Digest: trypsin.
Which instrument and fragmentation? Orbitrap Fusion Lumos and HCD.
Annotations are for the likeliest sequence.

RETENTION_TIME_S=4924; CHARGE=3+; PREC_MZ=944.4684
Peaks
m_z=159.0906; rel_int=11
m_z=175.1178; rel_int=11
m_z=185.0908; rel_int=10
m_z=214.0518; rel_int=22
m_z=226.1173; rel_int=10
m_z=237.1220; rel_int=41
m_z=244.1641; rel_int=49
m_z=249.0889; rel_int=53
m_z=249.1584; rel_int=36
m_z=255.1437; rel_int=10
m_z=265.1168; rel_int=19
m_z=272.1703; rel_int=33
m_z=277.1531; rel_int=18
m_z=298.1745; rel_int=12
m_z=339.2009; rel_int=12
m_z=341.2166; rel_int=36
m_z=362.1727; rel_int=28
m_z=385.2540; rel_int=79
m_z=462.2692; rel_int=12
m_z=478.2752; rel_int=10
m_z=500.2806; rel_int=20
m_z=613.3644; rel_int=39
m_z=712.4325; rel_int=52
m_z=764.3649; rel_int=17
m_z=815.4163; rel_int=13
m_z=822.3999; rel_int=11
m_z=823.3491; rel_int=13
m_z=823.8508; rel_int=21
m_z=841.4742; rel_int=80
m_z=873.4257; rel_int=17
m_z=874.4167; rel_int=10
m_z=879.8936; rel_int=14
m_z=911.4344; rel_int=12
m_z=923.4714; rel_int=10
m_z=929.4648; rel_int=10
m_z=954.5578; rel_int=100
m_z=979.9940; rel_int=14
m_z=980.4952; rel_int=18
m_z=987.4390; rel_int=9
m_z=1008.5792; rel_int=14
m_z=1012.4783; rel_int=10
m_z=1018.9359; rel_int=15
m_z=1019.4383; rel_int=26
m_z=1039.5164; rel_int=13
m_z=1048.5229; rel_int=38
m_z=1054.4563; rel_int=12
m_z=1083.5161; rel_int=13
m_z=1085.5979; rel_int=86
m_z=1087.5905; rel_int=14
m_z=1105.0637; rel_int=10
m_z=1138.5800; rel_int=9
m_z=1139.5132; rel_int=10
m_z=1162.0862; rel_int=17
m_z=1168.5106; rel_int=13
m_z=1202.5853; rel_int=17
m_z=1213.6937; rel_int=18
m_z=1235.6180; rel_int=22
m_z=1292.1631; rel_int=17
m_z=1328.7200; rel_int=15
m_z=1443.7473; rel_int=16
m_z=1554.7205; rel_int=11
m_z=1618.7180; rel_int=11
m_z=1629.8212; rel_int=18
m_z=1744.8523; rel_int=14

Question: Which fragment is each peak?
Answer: 175.1178 y1+, 272.1703 y2+, 385.2540 y3+, 500.2806 y4+, 613.3644 y5+, 712.4325 y6+, 841.4742 y7+, 954.5578 y8+, 1085.5979 y9+, 1213.6937 y10+, 1328.7200 y11+, 1443.7473 y12+, 1629.8212 y13+, 815.4163 y13++, 1744.8523 y14+, 929.4648 y15++, 979.9940 y16++, 1048.5229 y17++, 1105.0637 y18++, 1162.0862 y19++, 1235.6180 y20++, 1292.1631 y21++, 249.0889 b2+, 362.1727 b3+, 873.4257 b7+, 1202.5853 b10+, 1618.7180 b13+, 255.1437 y2-NH3+, 1039.5164 y17-H2O++, 185.0908 b2-CH4SO+, 298.1745 b3-CH4SO+, 1138.5800 b10-CH4SO+, 1554.7205 b13-CH4SO+, 159.0906 immonium W, 980.4952 y16++ isotope

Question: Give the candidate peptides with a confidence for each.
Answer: TM[+15.9949]LFNIHTLDWDDKMLEVLDIPR
Probability: 0.99
Other candidates: none close